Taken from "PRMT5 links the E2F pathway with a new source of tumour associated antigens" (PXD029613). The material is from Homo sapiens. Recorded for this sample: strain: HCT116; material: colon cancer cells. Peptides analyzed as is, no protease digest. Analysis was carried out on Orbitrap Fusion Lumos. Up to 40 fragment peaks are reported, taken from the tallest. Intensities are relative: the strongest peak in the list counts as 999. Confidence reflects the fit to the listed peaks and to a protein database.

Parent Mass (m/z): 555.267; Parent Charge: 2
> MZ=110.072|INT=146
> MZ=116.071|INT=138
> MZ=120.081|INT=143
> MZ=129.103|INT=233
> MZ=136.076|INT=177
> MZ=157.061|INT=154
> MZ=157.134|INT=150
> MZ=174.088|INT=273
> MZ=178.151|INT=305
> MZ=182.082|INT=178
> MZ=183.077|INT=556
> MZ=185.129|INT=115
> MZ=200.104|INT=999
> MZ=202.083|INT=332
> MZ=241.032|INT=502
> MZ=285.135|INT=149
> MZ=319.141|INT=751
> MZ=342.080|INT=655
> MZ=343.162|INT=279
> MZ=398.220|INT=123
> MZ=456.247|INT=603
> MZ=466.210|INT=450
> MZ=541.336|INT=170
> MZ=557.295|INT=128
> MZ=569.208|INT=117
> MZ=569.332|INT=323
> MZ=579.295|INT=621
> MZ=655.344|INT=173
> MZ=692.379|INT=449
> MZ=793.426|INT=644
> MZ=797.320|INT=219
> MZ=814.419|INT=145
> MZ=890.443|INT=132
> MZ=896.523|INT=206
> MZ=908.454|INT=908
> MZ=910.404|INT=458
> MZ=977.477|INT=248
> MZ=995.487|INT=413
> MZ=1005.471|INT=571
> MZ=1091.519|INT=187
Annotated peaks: 182.082 -> y1 +Y, 319.141 -> y2 +H, 466.210 -> y3 +F, 579.295 -> y4 +L, 692.379 -> y5 +L, 793.426 -> y6 +T, 908.454 -> y7 +D, 995.487 -> y8 +S, 202.083 -> b2 +NS, 890.443 -> y7-H2O, 977.477 -> y8-H2O, 174.088 -> a2, 285.135 -> int FH, 398.220 -> int LFH, 110.072 -> Imm-H, 120.081 -> Imm-F, 136.076 -> Imm-Y
Proposed peptides:
1) NSDTLLFHY - 0.99
Mods: none
Molecular formula: C51H72N12O16
Matched intensity: 45%
Backbone bonds with an ion: 8 of 8
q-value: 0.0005
From protein: Cadherin EGF LAG seven-pass G-type receptor 2 (CELSR2, Q9HCU4)
Residues: 2584-2592
Species: Homo sapiens
Measured neutral mass: 1108.519 Da
Stretches of unproven order: none